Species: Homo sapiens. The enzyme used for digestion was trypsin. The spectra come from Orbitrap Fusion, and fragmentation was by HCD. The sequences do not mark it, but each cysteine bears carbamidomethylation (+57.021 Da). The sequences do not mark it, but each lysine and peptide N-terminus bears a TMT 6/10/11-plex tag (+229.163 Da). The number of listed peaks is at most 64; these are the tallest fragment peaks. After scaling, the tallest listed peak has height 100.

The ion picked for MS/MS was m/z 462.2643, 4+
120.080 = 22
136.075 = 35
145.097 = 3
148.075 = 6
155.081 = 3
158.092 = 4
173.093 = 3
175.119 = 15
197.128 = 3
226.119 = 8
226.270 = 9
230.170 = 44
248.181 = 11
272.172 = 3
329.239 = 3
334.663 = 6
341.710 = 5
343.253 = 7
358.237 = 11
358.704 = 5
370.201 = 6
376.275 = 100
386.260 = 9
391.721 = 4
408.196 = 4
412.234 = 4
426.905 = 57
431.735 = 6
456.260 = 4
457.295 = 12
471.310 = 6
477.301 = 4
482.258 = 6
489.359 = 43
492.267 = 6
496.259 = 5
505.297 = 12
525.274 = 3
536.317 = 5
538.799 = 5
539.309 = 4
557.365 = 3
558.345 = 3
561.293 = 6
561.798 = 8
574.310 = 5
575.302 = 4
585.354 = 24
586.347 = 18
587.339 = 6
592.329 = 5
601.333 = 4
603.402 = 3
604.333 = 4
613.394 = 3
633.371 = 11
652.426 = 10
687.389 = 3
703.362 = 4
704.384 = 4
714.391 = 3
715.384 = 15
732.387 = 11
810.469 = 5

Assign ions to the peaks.
376.28: y1 +K; 489.36: y2 +L; 603.40: y3 +N; 329.24: b1 +V; 386.26: b2 +G; 457.30: b3 +A; 715.38: b5 +EE; 687.39: a5; 230.17: whole tag

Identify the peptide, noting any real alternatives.
VGAEELTADQNLK
Probability correct: 0.99
Not ruled out: none